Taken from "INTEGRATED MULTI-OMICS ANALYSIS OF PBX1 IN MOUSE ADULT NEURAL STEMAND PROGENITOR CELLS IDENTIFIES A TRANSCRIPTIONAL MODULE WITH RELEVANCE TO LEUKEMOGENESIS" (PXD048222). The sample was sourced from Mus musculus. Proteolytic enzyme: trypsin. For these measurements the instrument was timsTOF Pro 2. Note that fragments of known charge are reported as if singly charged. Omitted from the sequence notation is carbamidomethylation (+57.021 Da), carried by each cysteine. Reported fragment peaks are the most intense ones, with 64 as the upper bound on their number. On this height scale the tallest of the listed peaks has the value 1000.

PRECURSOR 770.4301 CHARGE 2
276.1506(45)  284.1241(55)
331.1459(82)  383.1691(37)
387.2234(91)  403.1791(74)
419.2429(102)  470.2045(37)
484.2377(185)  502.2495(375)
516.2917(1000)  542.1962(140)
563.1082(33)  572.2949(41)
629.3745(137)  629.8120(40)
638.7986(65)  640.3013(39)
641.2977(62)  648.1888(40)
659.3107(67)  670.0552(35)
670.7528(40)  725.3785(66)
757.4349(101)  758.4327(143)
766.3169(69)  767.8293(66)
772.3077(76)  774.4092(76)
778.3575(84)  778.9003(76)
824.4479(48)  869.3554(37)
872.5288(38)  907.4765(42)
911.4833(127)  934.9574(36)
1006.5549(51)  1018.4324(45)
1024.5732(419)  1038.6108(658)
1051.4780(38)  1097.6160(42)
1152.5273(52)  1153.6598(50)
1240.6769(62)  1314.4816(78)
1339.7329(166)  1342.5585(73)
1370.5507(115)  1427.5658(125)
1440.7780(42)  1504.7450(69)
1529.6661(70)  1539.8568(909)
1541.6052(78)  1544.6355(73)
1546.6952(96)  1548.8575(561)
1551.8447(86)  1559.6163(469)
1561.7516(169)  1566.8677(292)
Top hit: VTVSDPALQIPPFR
Certainty: 0.99
Other possibilities: none close
PTMs: none; Formula: C71H114N18O20; Calculated monoisotopic mass: 1538.8457 Da; Error: -0.0 ppm; Explained intensity: 52%; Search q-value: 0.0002; Protein match: RNA helicase aquarius (Aqr, Q8CFQ3); Precursor neutral mass: 1538.846 Da; Stretches of unproven order: P6-L8, P12-R14
Matched peaks: 516.29 (y4+), 1539.86 (prec+), 1038.61 (y9+), 1024.57 (b10+), 502.25 (b5+), 484.24 (b5-H2O+), 1339.73 (y12+), 629.37 (y5+), 911.48 (b9+), 419.24 (y3+), 757.43 (y6+), 387.22 (b4+), 403.18 (internal TVSD), 1240.68 (y11+), 284.12 (internal DPA), 1006.55 (b10-H2O+), 1440.78 (y13+)